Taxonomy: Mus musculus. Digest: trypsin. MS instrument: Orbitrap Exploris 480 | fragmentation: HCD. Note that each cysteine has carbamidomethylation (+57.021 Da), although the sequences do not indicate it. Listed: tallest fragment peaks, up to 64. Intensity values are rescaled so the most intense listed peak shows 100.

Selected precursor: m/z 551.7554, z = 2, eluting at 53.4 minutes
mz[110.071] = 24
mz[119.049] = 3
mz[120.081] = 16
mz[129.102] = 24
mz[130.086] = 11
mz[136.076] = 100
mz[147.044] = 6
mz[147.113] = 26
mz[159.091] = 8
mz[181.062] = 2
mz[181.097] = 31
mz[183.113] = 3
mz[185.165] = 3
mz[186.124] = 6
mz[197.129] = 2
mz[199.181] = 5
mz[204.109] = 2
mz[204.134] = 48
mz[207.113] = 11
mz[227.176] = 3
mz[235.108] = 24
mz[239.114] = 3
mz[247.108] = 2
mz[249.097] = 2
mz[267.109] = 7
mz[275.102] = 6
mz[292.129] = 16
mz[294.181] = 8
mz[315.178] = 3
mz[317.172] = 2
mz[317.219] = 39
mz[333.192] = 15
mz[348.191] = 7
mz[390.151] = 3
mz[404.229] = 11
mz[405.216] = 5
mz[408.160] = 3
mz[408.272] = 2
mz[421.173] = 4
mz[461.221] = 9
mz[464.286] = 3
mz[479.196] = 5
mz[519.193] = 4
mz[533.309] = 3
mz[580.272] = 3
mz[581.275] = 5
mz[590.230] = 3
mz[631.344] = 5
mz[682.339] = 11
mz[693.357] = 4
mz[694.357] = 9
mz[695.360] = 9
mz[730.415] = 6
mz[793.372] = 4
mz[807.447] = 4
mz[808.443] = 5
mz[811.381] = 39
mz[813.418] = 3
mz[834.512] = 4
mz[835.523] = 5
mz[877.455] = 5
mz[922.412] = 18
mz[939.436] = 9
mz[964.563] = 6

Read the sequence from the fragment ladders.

The precursor appears at m/z 551.7554 with charge 2+; its neutral mass is 1101.496 Da.

y ladder from the C-terminus, baseline water + proton = 19.018:
y1 147.113: +128.095 = K
y2 333.192: +186.079 = W
y3 404.229: +71.037 = A
y5 682.339: +278.110 = possibly D + Y, or F + M (order not shown)
y6 811.381: +129.042 = E
y7 939.436: +128.055 = Q
From the final y ion to the full peptide (MH+): 163.07 = Y

b series | from N-terminus | start H+ (1.007):
b2 292.129: +291.122 = possibly Q + Y (order not shown)
b3 421.173: +129.044 = E

What the steps support is YQE[278.110]AWK; they leave the rest open.

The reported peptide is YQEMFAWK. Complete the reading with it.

The gap of 278.110 is MF, calculated 278.109.
Its calculated mass is 1101.495 Da, and the precursor gives 1101.496.

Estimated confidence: confident, 99%
Assignments:
m/z 120.081: imm(F)
m/z 129.102: y1-H2O
m/z 130.086: y1-NH3
m/z 136.076: imm(Y)
m/z 147.113: y1
m/z 159.091: imm(W)
m/z 275.102: b2-NH3
m/z 292.129: b2
m/z 333.192: y2
m/z 390.151: int(EMF-H2O)
m/z 404.229: y3
m/z 408.160: int(EMF)
m/z 421.173: b3
m/z 461.221: y7-H2O²⁺
m/z 479.196: int(EMFA)
m/z 682.339: y5
m/z 793.372: y6-H2O
m/z 811.381: y6
m/z 922.412: y7-NH3
m/z 939.436: y7